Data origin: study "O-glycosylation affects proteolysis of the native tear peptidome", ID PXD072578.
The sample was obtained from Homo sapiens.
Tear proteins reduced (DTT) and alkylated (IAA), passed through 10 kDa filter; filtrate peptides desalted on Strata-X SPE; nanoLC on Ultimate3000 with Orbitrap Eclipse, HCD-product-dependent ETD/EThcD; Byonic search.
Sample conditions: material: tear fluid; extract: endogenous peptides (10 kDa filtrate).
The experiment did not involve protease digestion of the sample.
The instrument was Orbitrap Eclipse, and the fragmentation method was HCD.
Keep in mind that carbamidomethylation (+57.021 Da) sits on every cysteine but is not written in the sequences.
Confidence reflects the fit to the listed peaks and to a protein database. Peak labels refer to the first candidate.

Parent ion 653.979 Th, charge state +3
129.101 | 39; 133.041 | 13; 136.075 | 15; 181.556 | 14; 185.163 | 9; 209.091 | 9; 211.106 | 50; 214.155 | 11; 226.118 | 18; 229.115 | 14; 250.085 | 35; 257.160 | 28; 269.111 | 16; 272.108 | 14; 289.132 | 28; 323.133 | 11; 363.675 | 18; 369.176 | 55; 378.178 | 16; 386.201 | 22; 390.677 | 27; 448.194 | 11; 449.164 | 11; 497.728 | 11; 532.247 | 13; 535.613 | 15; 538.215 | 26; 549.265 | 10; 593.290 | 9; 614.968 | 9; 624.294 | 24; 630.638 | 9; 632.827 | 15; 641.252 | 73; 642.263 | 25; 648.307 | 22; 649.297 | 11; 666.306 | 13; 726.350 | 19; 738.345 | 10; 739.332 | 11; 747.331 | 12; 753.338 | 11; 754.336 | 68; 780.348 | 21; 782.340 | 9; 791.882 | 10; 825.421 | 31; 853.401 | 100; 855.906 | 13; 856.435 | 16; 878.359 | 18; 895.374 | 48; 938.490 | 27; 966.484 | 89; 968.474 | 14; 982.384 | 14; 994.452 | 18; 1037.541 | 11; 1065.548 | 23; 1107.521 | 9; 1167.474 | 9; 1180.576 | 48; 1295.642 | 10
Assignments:
- y2 +CA, 250.085
- y3 +K, 378.178
- y4 +C, 538.215
- y5 +K, 666.306
- y6 +N, 780.348
- y6(2+), 390.677
- y7 +D, 895.374
- y7(2+), 448.194
- y8 +V, 994.452
- y8(2+), 497.728
- y9 +L, 1107.521
- y13(3+), 535.613
- b5, 641.252
- b6 +I, 754.336
- b7 +V, 853.401
- b8 +L, 966.484
- b9 +V, 1065.548
- b10 +D, 1180.576
- b13(2+) +NKC, 791.882
- y7-17, 878.359
- a8, 938.490
- precursor-17(3+), 648.307
- internal-KC, 289.132
- internal-CKC, 449.164
- Imm-C(cam), 133.041
Match: [Gln->pyro-Glu]-QEDERIVLVDNKCKCA, 99%
Modified residues: cyclisation to pyroglutamate on the N-terminus; Elemental formula: C80H134N24O29S2; Calculated monoisotopic mass: 1958.9190 Da; Explained intensity: 54%; Protein match: Immunoglobulin J chain (JCHAIN, P01591); Protein positions: 23-38; Organism: Homo sapiens; Observed mass: 1958.915 Da